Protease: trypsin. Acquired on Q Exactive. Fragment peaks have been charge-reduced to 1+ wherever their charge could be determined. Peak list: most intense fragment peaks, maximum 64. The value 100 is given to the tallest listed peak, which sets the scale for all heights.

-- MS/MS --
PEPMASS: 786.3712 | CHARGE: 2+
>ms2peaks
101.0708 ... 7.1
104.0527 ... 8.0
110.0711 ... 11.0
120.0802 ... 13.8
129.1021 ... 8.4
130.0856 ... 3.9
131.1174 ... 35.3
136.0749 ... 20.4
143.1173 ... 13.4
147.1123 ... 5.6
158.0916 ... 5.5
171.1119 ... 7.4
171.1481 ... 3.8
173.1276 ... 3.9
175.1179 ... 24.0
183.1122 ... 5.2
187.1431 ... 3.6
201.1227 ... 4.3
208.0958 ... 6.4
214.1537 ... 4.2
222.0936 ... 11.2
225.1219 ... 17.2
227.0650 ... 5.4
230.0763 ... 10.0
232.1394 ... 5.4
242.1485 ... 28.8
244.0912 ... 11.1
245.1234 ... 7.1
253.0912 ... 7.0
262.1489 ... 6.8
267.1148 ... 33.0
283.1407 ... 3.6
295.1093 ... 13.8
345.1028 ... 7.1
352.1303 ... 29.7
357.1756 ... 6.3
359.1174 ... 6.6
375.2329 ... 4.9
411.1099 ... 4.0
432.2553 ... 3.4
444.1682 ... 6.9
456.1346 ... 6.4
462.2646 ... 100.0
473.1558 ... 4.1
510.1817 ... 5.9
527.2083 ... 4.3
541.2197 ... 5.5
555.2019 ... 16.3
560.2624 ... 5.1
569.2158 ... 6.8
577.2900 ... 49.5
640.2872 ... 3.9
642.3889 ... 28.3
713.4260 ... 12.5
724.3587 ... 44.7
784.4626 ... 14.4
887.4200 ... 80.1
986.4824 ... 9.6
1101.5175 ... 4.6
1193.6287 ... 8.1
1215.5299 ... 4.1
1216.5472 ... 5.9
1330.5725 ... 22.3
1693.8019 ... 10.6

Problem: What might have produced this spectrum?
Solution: IQDDNVYFDSLSR
Reliability: 99%

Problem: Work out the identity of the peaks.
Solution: immonium Q at 101.0708, immonium F at 120.0802, immonium Y at 136.0749, y1-NH3 at 158.0916, int(SL-CO) at 173.1276, y1 at 175.1179, int(SL-H2O) at 183.1122, int(SL) at 201.1227, a2 at 214.1537, b2-NH3 at 225.1219, int(DN) at 230.0763, b2 at 242.1485, int(QD) at 244.0912, y2-NH3 at 245.1234, y2 at 262.1489, int(DDN) at 345.1028, b3 at 357.1756, int(QDD) at 359.1174, y3 at 375.2329, int(DDNV) at 444.1682, y4 at 462.2646, y5-NH3 at 560.2624, b5-NH3 at 569.2158, y5 at 577.2900, y6 at 724.3587, y7 at 887.4200, y8 at 986.4824, y11 at 1330.5725

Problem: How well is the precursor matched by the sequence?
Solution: Calculated m/z 786.3705 implies an error of +1.0 ppm.

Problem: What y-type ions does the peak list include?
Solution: y1, y2, y3, y4, y5, y6, y7, y8 and y11.

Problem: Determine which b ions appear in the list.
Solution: b2 and b3.